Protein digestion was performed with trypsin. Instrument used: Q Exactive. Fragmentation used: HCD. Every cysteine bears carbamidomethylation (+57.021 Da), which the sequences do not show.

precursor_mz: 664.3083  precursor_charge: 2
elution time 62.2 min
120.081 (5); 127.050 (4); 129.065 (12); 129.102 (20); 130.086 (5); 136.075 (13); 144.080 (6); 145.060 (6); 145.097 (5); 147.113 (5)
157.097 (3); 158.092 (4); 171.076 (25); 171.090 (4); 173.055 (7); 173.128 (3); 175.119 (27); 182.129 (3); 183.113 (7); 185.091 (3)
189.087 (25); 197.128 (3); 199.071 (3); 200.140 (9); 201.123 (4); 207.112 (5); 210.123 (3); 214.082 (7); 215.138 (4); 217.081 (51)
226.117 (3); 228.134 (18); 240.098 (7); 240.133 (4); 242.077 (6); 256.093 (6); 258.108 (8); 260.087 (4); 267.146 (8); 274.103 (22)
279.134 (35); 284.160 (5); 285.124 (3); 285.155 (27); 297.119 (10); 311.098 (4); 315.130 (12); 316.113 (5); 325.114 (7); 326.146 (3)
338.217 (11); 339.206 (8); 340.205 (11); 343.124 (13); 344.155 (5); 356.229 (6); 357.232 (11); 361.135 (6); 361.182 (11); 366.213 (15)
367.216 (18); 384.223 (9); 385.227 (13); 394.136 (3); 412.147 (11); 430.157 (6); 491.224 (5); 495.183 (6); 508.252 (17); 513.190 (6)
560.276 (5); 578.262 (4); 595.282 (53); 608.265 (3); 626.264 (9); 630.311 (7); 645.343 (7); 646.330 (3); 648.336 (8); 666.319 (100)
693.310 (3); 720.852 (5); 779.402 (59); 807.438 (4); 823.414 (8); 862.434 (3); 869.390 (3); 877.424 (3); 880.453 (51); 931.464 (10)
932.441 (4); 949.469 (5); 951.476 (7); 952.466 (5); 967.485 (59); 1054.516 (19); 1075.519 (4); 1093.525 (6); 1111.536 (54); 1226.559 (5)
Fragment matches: [(666.32, "y6"), (779.40, "y7"), (967.49, "y9"), (1111.54, "y11"), (595.28, "y5"), (880.45, "y8"), (217.08, "b2"), (175.12, "y1"), (189.09, "a2"), (274.10, "b3"), (1054.52, "y10"), (508.25, "y4"), (343.12, "b4-H2O"), (361.18, "y3"), (173.06, "int(DG)"), (145.06, "int(GS)"), (242.08, "int(DGS-H2O)"), (256.09, "b3-H2O"), (1093.53, "y11-H2O"), (361.14, "b4"), (430.16, "b5-H2O"), (344.16, "y3-NH3"), (1226.56, "y12"), (120.08, "imm F"), (491.22, "y4-NH3"), (949.47, "y9-H2O"), (215.14, "int(TL)"), (260.09, "int(DGS)"), (578.26, "y5-NH3"), (127.05, "int(GS-H2O)"), (158.09, "y1-NH3"), (862.43, "y8-H2O"), (199.07, "b2-H2O"), (197.13, "int(TL-H2O)")]
Match: TDGSSTLASFGER
Chance of being right: 0.99
Molecular formula: C54H86N16O23; Precursor error: -2.4 ppm; Bonds covered: 11 of 12; Measured neutral mass: 1326.602 Da; Stretches of unproven order: G11-E12